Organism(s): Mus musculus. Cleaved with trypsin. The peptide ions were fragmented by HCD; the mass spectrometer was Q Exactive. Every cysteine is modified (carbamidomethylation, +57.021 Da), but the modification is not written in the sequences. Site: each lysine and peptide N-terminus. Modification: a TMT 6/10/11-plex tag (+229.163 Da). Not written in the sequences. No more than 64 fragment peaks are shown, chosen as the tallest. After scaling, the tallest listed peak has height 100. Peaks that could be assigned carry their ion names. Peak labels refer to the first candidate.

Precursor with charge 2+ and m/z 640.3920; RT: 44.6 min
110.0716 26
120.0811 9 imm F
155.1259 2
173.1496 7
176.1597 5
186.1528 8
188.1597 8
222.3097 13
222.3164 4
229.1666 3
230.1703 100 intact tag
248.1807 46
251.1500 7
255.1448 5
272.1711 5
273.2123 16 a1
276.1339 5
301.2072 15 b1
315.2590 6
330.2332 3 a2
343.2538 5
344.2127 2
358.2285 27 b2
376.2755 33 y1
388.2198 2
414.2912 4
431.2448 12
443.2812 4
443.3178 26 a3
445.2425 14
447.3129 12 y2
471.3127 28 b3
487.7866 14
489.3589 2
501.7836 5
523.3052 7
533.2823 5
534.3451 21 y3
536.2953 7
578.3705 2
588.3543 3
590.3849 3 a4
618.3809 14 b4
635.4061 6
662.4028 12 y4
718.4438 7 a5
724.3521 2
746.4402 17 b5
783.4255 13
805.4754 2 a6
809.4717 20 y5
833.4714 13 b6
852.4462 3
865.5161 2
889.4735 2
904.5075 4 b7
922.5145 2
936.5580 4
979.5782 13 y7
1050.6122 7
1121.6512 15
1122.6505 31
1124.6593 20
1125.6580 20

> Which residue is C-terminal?
K, that is, lysine.

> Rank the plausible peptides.
AGIFQSAK
Estimated probability: 0.99
Next best: nothing close

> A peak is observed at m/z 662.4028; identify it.
The identity of the m/z 662.4028 peak is y4: the last 4 residues (QSAK), charge 1+.

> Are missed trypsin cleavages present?
Missed cleavages: none.

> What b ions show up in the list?
b1, b2, b3, b4, b5, b6 and b7.

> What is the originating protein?
Cytochrome c oxidase subunit 6C (Cox6c, Q9CPQ1), residues 69 to 76.